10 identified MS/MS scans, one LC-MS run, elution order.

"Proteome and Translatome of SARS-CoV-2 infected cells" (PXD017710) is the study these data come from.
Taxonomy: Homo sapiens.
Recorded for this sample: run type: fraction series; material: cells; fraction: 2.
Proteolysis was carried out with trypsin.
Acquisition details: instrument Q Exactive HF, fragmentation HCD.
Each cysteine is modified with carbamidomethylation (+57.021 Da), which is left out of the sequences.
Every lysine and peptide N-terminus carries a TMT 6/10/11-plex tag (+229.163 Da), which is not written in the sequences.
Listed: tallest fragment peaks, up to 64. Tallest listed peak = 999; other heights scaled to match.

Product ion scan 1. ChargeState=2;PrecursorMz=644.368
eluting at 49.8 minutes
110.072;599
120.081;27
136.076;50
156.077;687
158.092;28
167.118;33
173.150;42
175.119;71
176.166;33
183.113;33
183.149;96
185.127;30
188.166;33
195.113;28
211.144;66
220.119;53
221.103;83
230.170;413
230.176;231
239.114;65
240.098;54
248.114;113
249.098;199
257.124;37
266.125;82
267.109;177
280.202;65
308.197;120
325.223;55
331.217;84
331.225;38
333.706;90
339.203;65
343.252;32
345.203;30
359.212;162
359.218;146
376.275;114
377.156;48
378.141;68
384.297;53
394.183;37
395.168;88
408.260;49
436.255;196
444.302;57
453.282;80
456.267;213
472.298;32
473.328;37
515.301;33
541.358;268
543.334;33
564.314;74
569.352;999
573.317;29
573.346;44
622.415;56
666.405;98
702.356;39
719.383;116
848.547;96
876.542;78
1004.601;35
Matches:
1. EPLPPIQQH (confident, 99%)
Peak assignments: 110.072 immonium H | 156.077 y(1) | 167.118 internal-PP-CO | 183.149 internal-PL-CO | 195.113 internal-PP | 211.144 internal-PL | 230.170 intact tag | 257.124 internal-QQ | 266.125 y(2)-H2O | 267.109 y(2)-NH3 | 308.197 internal-PLP | 331.217 a(1) | 339.203 internal-PIQ | 359.212 b(1) | 394.183 y(3)-H2O | 395.168 y(3)-NH3 | 436.255 internal-PPIQ | 456.267 b(2) | 541.358 a(3) | 564.314 internal-PPIQQ | 569.352 b(3) | 666.405 b(4) | 702.356 y(6)-NH3 | 719.383 y(6) | 848.547 a(6) | 876.542 b(6) | 1004.601 b(7)

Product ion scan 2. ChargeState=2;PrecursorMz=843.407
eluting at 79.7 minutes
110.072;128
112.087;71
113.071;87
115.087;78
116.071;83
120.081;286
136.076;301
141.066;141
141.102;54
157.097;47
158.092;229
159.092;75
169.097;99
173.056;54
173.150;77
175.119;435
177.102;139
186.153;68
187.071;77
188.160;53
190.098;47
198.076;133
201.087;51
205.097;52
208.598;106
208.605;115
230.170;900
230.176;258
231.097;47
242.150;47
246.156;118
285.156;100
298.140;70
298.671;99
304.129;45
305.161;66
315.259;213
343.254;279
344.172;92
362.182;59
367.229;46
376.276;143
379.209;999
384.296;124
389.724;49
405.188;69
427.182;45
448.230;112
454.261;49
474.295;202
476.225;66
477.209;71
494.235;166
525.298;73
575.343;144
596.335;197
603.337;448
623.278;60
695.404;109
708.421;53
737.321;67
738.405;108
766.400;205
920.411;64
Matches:
1. LMEYPAEEN(+0.98)GFR (confident, 99%)
Peak assignments: 112.087 immonium R-NH3 | 120.081 immonium F | 136.076 immonium Y | 141.102 internal-PA-CO | 158.092 y(1)-NH3 | 169.097 internal-PA | 173.056 internal-N(+0.98)G | 175.119 y(1) | 177.102 internal-GF-CO | 201.087 internal-AE | 205.097 internal-GF | 230.170 intact tag | 298.140 internal-PAE | 305.161 y(2)-NH3 | 315.259 a(1) | 343.254 b(1) | 362.182 y(3)-NH3 | 379.209 y(3) | 427.182 internal-PAEE | 474.295 b(2) | 476.225 y(4)-H2O | 477.209 y(4)-NH3 | 494.235 y(4) | 575.343 a(3) | 603.337 b(3) | 623.278 y(5) | 738.405 a(4) | 766.400 b(4) | 920.411 y(8)

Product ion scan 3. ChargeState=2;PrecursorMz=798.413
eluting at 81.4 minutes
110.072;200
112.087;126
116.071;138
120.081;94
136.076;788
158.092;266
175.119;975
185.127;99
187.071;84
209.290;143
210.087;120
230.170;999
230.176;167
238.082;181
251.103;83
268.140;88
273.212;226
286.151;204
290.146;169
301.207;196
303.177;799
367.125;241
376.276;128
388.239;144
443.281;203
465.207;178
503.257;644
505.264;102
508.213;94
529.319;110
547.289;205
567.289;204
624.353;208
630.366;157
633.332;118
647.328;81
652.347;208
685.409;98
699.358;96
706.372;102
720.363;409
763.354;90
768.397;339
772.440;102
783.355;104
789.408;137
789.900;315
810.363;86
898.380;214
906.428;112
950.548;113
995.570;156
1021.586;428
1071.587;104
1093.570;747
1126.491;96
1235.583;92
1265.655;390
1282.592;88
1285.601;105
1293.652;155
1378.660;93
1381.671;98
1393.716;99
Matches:
1. ASLEAAIADAEQR and a sodium ion in place of a proton (+21.982 Da), position not fixed by the fragments (probable, 90%)
Peak assignments: 112.087 immonium R-NH3 | 158.092 y(1)-NH3 | 175.119 y(1) | 230.170 intact tag | 273.212 a(1) | 286.151 y(2)-NH3 | 301.207 b(1) | 303.177 y(2) | 388.239 b(2) | 503.257 y(4) | 630.366 b(4) | 772.440 b(6) | 789.408 p-H2O++ | 789.900 p-NH3++ | 1093.570 b(9) | 1265.655 a(11) | 1293.652 b(11)

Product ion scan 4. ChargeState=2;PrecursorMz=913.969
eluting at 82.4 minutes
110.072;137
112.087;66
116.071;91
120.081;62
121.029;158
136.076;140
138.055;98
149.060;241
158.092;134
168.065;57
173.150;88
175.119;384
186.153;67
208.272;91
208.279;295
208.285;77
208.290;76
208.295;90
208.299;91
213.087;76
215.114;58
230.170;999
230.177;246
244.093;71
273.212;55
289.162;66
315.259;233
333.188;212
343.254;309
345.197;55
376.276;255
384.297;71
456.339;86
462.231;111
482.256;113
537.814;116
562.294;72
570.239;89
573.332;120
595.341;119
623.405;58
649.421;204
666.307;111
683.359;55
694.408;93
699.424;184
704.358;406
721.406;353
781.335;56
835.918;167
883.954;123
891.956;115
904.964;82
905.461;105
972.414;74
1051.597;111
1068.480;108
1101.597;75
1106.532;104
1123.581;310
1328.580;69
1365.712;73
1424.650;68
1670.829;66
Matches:
1. ILGADTSVDLEETGR with a sodium ion in place of a proton (+21.982 Da) (unlocalised) (probable, 90%)
Peak assignments: 112.087 immonium R-NH3 | 158.092 y(1)-NH3 | 175.119 y(1) | 215.114 y(2)-NH3 | 230.170 intact tag | 315.259 a(1) | 333.188 y(3) | 343.254 b(1) | 456.339 b(2) | 462.231 y(4) | 704.358 y(6) | 721.406 b(5) | 904.964 p-H2O++ | 905.461 p-NH3++ | 1106.532 y(10) | 1123.581 b(9) | 1365.712 b(11)

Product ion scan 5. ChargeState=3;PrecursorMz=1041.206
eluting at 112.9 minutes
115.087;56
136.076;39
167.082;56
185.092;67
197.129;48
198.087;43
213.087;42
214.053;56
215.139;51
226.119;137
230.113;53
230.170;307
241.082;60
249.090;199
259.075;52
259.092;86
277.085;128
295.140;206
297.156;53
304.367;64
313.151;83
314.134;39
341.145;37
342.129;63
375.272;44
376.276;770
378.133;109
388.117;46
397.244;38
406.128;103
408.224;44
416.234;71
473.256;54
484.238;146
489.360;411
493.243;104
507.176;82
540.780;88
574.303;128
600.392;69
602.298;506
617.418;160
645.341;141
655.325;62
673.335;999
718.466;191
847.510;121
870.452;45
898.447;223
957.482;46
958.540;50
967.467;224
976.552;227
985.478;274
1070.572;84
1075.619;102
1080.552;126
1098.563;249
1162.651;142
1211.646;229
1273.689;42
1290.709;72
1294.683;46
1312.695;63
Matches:
1. GEGEAPQSLLTM(+15.99)EEIQSVEETQIK as its M+1 isotope (confident, 99%)
Peak assignments: 197.129 internal-LT-H2O | 215.139 internal-LT | 226.119 internal-PQ | 230.113 internal-TQ | 230.170 intact tag | 241.082 internal-EE-H2O | 249.090 internal-TM(+15.99) | 259.075 internal-M(+15.99)E-H2O | 259.092 internal-EE | 277.085 internal-M(+15.99)E | 295.140 internal-PQS-H2O | 297.156 internal-APQ | 313.151 internal-PQS | 376.276 y(1) | 378.133 internal-TM(+15.99)E | 388.117 internal-M(+15.99)EE-H2O | 406.128 internal-M(+15.99)EE | 416.234 b(2) | 473.256 b(3) | 489.360 y(2) | 507.176 internal-TM(+15.99)EE | 574.303 a(4) | 600.392 y(3)-NH3 | 602.298 b(4) | 617.418 y(3) | 645.341 a(5) | 655.325 b(5)-H2O | 673.335 b(5) | 718.466 y(4) | 847.510 y(5) | 870.452 a(7) | 898.447 b(7) | 957.482 a(8) | 958.540 y(6)-H2O | 967.467 b(8)-H2O | 976.552 y(6) | 985.478 b(8) | 1070.572 a(9) | 1075.619 y(7) | 1080.552 b(9)-H2O | 1098.563 b(9) | 1162.651 y(8) | 1211.646 b(10) | 1273.689 y(9)-NH3 | 1290.709 y(9) | 1294.683 b(11)-H2O | 1312.695 b(11)

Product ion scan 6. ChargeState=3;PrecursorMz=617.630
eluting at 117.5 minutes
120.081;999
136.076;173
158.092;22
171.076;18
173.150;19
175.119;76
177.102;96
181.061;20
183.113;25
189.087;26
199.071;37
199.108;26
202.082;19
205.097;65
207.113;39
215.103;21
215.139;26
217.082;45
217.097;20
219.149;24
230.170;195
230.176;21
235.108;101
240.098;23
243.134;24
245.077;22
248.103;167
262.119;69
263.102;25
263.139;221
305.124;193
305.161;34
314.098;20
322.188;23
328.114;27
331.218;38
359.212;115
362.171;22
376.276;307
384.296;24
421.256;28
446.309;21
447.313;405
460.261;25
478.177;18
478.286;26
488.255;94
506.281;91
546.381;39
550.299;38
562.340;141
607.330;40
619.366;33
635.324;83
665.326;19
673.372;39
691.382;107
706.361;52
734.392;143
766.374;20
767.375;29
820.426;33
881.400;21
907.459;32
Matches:
1. EFIDFSDTDEVFR as its M+2 isotope (probable, 90%)
Peak assignments: 120.081 immonium F | 158.092 y(1)-NH3 | 175.119 y(1) | 230.170 intact tag | 305.161 y(2)-NH3 | 322.188 y(2) | 331.218 a(1) | 359.212 b(1) | 421.256 y(3) | 478.286 a(2) | 506.281 b(2) | 550.299 y(4) | 619.366 b(3) | 665.326 y(5) | 734.392 b(4) | 766.374 y(6) | 767.375 y(6) M+1 | 881.400 y(7)

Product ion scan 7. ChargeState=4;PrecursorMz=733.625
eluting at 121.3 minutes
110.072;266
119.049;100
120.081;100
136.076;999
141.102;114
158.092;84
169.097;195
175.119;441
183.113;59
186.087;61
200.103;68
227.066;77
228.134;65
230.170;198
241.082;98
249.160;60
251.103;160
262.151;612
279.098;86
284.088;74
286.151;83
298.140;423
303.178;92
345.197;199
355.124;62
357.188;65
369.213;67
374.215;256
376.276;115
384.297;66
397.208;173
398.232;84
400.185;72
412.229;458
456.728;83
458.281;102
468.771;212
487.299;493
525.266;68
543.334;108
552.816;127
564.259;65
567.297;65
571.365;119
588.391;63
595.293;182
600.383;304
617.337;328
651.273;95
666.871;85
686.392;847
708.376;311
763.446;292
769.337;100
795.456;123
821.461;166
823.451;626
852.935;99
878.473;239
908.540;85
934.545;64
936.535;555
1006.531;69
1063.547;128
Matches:
1. DILDHLPAEVQEDYGQDYILAQR as its M+1 isotope (confident, 99%)
Peak assignments: 110.072 immonium H | 136.076 immonium Y | 141.102 internal-PA-CO | 158.092 y(1)-NH3 | 169.097 internal-PA | 175.119 y(1) | 186.087 internal-GQ | 200.103 internal-AQ | 228.134 internal-VQ | 230.170 intact tag | 251.103 internal-DY-CO | 279.098 internal-DY | 286.151 y(2)-NH3 | 298.140 internal-PAE | 303.178 y(2) | 345.197 b(1) | 357.188 y(3)-NH3 | 374.215 y(3) | 397.208 internal-PAEV | 412.229 b(5)++ | 458.281 b(2) | 468.771 b(6)++ | 487.299 y(4) | 525.266 internal-PAEVQ | 552.816 b(8)++ | 571.365 b(3) | 600.383 y(5) | 617.337 b(9)++ | 666.871 b(10)++ | 686.392 b(4) | 763.446 y(6) | 795.456 a(5) | 823.451 b(5) | 852.935 b(13)++ | 878.473 y(7) | 908.540 a(6) | 936.535 b(6) | 1006.531 y(8) | 1063.547 y(9)

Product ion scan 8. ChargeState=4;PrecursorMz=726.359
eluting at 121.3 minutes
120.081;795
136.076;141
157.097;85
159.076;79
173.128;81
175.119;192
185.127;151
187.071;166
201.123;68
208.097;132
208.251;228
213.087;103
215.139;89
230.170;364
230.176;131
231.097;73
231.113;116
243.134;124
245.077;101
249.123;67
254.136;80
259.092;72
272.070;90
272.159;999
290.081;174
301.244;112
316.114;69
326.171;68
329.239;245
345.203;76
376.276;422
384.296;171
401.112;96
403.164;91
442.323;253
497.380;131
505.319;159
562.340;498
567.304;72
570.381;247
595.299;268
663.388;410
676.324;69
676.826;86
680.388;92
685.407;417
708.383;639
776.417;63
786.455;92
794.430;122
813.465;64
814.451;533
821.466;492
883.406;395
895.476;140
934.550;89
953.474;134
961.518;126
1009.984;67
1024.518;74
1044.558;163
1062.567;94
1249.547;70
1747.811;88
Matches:
1. VIQN(+0.98)EFTVGEECELETMTGEK (confident, 98%)
Peak assignments: 120.081 immonium F | 157.097 internal-VG | 159.076 internal-TG | 173.128 internal-TV-CO | 187.071 internal-GE | 201.123 internal-TV | 213.087 internal-ET-H2O | 215.139 internal-EL-CO | 230.170 intact tag | 231.097 internal-ET | 231.113 internal-FT-H2O | 243.134 internal-EL | 245.077 internal-N(+0.98)E | 249.123 internal-FT | 259.092 internal-EE | 272.070 internal-EC-H2O | 290.081 internal-EC | 301.244 a(1) | 316.114 internal-GEE | 329.239 b(1) | 376.276 y(1) | 403.164 internal-CEL | 442.323 b(2) | 505.319 y(2) | 562.340 y(3) | 570.381 b(3) | 663.388 y(4) | 685.407 b(4) | 776.417 y(5)-H2O | 786.455 a(5) | 794.430 y(5) | 814.451 b(5) | 895.476 y(6) | 961.518 b(6) | 1024.518 y(7) | 1044.558 b(7)-H2O | 1062.567 b(7) | 1747.811 b(13)-H2O

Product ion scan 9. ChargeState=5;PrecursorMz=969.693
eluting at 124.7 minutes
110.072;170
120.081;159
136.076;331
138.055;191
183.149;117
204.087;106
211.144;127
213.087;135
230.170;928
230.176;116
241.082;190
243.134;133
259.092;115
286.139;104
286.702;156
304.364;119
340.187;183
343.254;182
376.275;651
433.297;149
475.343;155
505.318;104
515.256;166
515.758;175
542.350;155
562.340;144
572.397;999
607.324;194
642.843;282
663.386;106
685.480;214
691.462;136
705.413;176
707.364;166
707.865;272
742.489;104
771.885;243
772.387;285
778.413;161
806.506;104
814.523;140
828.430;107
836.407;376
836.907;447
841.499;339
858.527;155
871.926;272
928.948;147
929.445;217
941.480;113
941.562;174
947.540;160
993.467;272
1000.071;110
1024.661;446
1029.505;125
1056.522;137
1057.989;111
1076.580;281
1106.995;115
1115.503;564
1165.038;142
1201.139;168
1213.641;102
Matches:
1. LQAYLEEHAEEEANEEDVLGDETEEEETKPIELPVK as its M+2 isotope (confident, 99%)
Peak assignments: 110.072 immonium H | 136.076 immonium Y | 183.149 internal-PI-CO | 211.144 internal-PI | 230.170 intact tag | 241.082 internal-EE-H2O | 243.134 internal-LE | 259.092 internal-EE | 286.139 internal-LGD | 286.702 y(3)++ | 340.187 internal-PIE | 343.254 b(1) | 376.275 y(1) | 475.343 y(2) | 542.350 b(3) | 572.397 y(3) | 607.324 b(8)++ | 642.843 b(9)++ | 685.480 y(4) | 691.462 y(8)++ | 705.413 b(4) | 707.364 b(10)++ | 707.865 b(10)++ M+1 | 771.885 b(11)++ | 772.387 b(11)++ M+1 | 806.506 y(10)++ | 814.523 y(5) | 836.407 b(12)++ | 836.907 b(12)++ M+1 | 871.926 b(13)++ | 928.948 b(14)++ | 929.445 b(14)++ M+1 | 947.540 b(6) | 993.467 b(15)++ | 1000.071 y(13)++ | 1024.661 y(7) | 1057.989 b(16)++ | 1076.580 b(7) | 1106.995 b(17)-NH3++ | 1115.503 b(17)++ | 1165.038 b(18)++ | 1201.139 y(17)++ | 1213.641 b(8)

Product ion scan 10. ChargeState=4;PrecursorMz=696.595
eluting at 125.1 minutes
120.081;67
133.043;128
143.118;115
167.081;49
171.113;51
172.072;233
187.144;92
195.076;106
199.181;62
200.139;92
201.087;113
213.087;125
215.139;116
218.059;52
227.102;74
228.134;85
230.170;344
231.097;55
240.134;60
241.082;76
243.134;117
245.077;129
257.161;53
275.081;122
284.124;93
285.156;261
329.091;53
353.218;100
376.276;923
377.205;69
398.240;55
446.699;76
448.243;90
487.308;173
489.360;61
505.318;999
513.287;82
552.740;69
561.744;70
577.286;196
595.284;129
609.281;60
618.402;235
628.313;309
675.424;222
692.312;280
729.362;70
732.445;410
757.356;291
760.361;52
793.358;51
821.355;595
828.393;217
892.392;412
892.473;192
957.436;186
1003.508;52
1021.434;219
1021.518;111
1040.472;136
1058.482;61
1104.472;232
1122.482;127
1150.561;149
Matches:
1. M(+15.99)AEDEAETIGNLIEECGGLEK as its M+1 isotope (confident, 99%)
Peak assignments: 133.043 immonium C(cam) | 143.118 internal-IG-CO | 171.113 internal-IG | 172.072 internal-GN | 187.144 internal-TI-CO | 200.139 internal-NL-CO | 201.087 internal-AE | 213.087 internal-ET-H2O | 215.139 internal-TI | 218.059 internal-CG | 228.134 internal-NL | 230.170 intact tag | 231.097 internal-ET | 243.134 internal-IE | 245.077 internal-ED | 275.081 internal-CGG | 285.156 internal-IGN | 376.276 y(1) | 377.205 b(1) | 398.240 internal-IGNL | 448.243 b(2) | 487.308 y(2)-H2O | 505.318 y(2) | 513.287 b(3)-CH4SO | 577.286 b(3) | 618.402 y(3) | 628.313 b(4)-CH4SO | 675.424 y(4) | 692.312 b(4) | 732.445 y(5) | 757.356 b(5)-CH4SO | 793.358 a(5) | 821.355 b(5) | 828.393 b(6)-CH4SO | 892.392 b(6) | 892.473 y(6) | 957.436 b(7)-CH4SO | 1003.508 y(7)-H2O | 1021.434 b(7) | 1021.518 y(7) | 1058.482 b(8)-CH4SO | 1104.472 b(8)-H2O | 1122.482 b(8) | 1150.561 y(8)